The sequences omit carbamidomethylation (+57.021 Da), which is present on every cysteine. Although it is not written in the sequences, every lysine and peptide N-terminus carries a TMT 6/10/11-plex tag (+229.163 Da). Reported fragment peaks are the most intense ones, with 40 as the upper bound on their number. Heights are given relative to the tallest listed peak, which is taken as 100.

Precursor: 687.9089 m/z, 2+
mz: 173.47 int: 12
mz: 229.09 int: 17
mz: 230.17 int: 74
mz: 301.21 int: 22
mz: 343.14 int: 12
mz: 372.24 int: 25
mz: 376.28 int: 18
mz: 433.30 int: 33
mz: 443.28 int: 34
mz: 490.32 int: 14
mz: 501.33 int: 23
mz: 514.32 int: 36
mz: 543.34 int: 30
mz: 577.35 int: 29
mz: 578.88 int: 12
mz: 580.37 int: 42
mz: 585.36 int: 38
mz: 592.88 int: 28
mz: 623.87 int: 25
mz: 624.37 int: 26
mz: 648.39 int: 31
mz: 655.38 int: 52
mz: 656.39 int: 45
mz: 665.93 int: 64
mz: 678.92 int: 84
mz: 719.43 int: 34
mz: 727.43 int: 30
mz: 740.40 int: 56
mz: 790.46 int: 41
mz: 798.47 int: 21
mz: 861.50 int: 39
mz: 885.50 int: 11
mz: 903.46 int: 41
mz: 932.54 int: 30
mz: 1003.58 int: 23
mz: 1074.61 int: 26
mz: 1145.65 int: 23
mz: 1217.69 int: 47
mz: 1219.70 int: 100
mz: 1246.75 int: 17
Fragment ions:
376.28 y1 +K
433.30 y2 +G
490.32 y3 +G
577.35 y4 +S
648.39 y5 +A
719.43 y6 +A
790.46 y7 +A
861.50 y8 +A
932.54 y9 +A
1003.58 y10 +A
1074.61 y11 +A
301.21 b1 +A
372.24 b2 +A
443.28 b3 +A
514.32 b4 +A
585.36 b5 +A
656.39 b6 +A
727.43 b7 +A
798.47 b8 +A
885.50 b9 +S
230.17 cleaved tag
Candidate peptides:
* AAAAAAAASGGK (99%)
Chemical formula: C53[13C]8H105N15[15N]2O18 | Theoretical neutral mass: 1373.8033 Da | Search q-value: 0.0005 | Order not shown by the fragments: none

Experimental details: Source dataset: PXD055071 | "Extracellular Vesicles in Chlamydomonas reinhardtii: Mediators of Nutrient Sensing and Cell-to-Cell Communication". The sample comes from Chlamydomonas reinhardtii. The study examines extracellular vesicles released by the green microalga Chlamydomonas reinhardtii at different growth stages and under nitrogen depletion. EV proteomes were compared across logarithmic growth, nitrogen depletion and plateau (stationary) stage cultures, each in triplicate. Experimental condition: material: extracellular vesicles from culture medium. The sample was digested using trypsin. MS2 spectra: HCD, acquired on Orbitrap Fusion.